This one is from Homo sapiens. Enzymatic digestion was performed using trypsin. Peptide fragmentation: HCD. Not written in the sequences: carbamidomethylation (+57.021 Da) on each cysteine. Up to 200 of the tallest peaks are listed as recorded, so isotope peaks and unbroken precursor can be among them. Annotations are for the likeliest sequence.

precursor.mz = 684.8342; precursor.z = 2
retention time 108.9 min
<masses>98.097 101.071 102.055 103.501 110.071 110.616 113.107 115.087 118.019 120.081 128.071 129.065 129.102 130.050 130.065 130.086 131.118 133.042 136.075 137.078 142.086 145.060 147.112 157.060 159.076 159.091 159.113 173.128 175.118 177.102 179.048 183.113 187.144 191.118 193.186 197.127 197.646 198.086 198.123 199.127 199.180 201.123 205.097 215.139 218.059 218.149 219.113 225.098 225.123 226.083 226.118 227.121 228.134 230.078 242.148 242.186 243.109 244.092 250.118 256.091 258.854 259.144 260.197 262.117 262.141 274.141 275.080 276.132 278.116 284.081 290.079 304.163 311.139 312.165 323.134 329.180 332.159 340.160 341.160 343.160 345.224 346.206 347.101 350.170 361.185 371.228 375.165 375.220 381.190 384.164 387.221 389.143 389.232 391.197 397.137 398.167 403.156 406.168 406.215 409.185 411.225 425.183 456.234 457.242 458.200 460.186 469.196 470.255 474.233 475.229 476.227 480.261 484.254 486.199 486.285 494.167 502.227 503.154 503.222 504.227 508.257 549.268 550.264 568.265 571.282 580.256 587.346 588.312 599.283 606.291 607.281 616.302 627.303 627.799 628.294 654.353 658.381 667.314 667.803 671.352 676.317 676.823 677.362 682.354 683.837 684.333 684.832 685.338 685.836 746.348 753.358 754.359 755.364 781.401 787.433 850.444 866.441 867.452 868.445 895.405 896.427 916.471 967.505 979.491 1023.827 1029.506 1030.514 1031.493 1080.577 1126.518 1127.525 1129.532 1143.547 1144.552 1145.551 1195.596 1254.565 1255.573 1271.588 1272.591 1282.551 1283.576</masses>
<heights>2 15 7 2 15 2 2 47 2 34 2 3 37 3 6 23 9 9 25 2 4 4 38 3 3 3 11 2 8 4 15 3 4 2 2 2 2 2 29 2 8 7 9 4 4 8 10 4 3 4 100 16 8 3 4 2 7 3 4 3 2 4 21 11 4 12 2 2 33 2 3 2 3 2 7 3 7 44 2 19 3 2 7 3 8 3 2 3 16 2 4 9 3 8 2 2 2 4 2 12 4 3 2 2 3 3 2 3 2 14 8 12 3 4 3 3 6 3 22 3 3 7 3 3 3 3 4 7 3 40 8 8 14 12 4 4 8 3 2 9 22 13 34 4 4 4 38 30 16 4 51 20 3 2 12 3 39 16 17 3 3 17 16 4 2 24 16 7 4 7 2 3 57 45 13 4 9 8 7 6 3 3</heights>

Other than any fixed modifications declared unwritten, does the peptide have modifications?
No.

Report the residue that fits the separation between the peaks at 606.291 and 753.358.
A gap of 147.067 fits phenylalanine (F), residue mass 147.068.

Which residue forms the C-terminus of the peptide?
It is lysine (K).

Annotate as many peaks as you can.
y1 +K	147.112
y2 +L	260.197
y4 +CE	549.268
y5 +G	606.291
y6 +F	753.358
y7 +L	866.441
y8 +Y	1029.506
y9 +N	1143.547
b2 +PQ	226.118
b3 +N	340.160
b4 +Y	503.222
b5 +L	616.302
y1-H2O	129.102
y1-NH3	130.086
y2-H2O	242.186
y3-H2O	371.228
y9-NH3	1126.518
y10-H2O++	627.303
b3-NH3	323.134
b4-NH3	486.199
b5-NH3	599.283
b6-NH3	746.348
a2	198.123
a3	312.165
a4	475.229
a5	588.312
prec-NH3++	676.317
prec++	684.832
internal FG-CO	177.102
internal FG	205.097
internal GC	218.059
internal QN	243.109
internal CE	290.079
internal GCE	347.101
internal NYL	391.197
internal QNY	406.168
internal GCEL	460.186
internal FGCE	494.167
imm(Q)	101.071
imm(E)	102.055
imm(F)	120.081
imm(C(cam))	133.042
imm(Y)	136.075
imm(Y) isotope	137.078
a2 isotope	199.127
b2 isotope	227.121
b3 isotope	341.160
b4 isotope	504.227
y10-H2O++ isotope	627.799
prec-NH3++ isotope	676.823
prec++ isotope	685.338
prec++ 2nd isotope	685.836
y6 isotope	754.359
y6 2nd isotope	755.364
y8 isotope	1030.514
y9-NH3 isotope	1127.525
y9 isotope	1144.552
y9 2nd isotope	1145.551

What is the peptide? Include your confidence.
1. PQNYLFGCELK 99%

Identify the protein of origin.
Nucleophosmin (NPM1, P06748), residues 14 to 24.

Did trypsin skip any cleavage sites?
It has none.